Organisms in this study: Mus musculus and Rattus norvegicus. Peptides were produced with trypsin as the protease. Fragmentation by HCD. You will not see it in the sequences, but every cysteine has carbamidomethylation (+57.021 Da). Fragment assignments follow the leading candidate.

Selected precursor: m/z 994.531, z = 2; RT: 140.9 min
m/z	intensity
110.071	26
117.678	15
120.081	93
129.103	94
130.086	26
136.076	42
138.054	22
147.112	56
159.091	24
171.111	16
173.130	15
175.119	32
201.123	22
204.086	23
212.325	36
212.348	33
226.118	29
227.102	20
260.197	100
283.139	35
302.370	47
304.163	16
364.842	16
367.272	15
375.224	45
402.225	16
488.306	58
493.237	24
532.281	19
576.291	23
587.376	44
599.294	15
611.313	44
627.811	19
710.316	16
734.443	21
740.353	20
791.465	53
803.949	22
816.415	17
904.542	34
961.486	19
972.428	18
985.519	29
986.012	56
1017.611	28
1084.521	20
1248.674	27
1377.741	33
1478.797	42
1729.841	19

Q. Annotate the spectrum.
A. 147.112 y1, 260.197 y2, 375.224 y3, 488.306 y4, 587.376 y5, 734.443 y6, 791.465 y7, 904.542 y8, 1377.741 y12, 1478.797 y13, 803.949 y14^2, 611.313 b6, 740.353 b7, 1084.521 b10, 599.294 b11^2, 627.811 b12^2, 129.103 y1-H2O, 130.086 y1-NH3, 493.237 b5-NH3, 985.519 p-H2O^2, 986.012 p-NH3^2, 171.111 int LG, 304.163 int GFV, 120.081 imm. F

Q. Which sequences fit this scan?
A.
  [Gln->pyro-Glu]-QVGNKTECALLGFVLDLK, confident

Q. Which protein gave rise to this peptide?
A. Calcium-transporting ATPase (Atp2b3, Q0VF55, Mus musculus), residues 538 to 555.

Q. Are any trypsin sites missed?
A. 1, C-terminal to K5.

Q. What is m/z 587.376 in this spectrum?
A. m/z 587.376: y5, the last 5 residues (VLDLK), charge 1+.

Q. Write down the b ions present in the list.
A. b6, b7, b10, b11 and b12.